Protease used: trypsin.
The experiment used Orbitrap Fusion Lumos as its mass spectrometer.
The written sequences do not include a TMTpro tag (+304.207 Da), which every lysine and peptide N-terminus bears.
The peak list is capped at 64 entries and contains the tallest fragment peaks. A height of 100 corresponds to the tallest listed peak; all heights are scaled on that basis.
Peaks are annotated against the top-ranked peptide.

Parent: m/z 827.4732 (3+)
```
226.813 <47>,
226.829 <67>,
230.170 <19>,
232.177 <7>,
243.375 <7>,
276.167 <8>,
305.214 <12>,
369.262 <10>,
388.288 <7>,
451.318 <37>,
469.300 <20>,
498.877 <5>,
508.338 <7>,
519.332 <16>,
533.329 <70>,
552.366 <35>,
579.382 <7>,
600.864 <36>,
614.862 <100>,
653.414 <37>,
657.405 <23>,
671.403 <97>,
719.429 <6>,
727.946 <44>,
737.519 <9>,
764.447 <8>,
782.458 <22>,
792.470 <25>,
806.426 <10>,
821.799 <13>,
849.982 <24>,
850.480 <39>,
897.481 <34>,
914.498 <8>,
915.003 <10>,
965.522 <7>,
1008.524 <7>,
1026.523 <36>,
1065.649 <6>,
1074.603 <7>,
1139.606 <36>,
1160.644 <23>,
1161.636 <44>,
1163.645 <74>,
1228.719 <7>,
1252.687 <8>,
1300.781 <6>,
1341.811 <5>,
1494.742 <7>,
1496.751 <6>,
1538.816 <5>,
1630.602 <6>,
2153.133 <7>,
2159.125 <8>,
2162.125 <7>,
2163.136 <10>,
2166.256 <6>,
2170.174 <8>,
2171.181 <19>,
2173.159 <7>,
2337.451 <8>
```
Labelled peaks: 451.32 (y1+ +K); 552.37 (y2+ +T); 653.41 (y3+ +T); 782.46 (y4+ +E); 897.48 (y5+ +N(deam)); 1026.52 (y6+ +E); 1139.61 (y7+ +L); 1252.69 (y8+ +L); 737.52 (b1+ +K); 369.26 (b1++); 469.30 (b3++ +AE); 1065.65 (b4+ +Q); 533.33 (b4++); 1228.72 (b5+ +Y); 614.86 (b5++); 1341.81 (b6+ +L); 671.40 (b6++); 727.95 (b7++ +L); 792.47 (b8++ +E); 849.98 (b9++ +N(deam)); 914.50 (b10++ +E); 764.45 (y4-H2O+); 1008.52 (y6-H2O+); 719.43 (b7-NH3++); 821.80 (precursor-NH3+++); 305.21 (tag ion); 850.48 (b9++ 13C); 915.00 (b10++ 13C)
Best candidate: KAEQYLLEN(deam)ETTK
Confidence: 99%
Runners-up: none close
Mods: deamidation on N9; Monoisotopic mass: 2479.3992 Da; Precursor mass error: -0.6 ppm; Observed mass: 2479.398 Da